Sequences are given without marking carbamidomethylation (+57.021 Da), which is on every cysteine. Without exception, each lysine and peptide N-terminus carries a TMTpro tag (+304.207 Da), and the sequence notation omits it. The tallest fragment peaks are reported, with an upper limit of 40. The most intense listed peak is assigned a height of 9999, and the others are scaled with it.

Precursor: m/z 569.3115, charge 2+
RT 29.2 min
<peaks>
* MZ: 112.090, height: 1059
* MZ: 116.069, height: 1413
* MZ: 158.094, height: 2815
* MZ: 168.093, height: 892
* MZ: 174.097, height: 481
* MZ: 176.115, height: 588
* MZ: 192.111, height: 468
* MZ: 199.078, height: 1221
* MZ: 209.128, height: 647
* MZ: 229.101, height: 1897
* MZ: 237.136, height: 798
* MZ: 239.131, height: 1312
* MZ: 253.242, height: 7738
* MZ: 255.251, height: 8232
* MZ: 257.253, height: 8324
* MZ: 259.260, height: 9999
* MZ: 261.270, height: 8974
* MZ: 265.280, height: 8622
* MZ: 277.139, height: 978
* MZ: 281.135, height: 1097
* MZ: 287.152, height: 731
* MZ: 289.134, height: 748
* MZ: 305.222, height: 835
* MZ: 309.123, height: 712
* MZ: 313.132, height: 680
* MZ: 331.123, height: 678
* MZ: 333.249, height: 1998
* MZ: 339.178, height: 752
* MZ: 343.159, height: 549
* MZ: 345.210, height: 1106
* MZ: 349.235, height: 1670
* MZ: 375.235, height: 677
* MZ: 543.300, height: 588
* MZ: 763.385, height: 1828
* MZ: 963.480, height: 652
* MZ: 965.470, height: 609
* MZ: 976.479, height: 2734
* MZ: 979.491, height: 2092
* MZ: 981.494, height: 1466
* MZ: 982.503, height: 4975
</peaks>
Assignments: {"y1-NH3": 158.094, "b4": 763.385, "y3": 375.235}
Hits:
1) QSQDLSR (0.60)
2) anything else (0.40)
Measured neutral mass: 1136.608 Da

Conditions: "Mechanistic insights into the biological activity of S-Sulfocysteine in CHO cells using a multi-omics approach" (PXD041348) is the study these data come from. Derived from Cricetulus griseus. Sample conditions: run type: fraction series; strain: CHO-K1 GS; material: cells; extract: tryptic peptides, high pH reversed-phase fraction; fraction: fraction 1. Protein cleavage by trypsin. What were the spectra measured on? timsTOF Pro.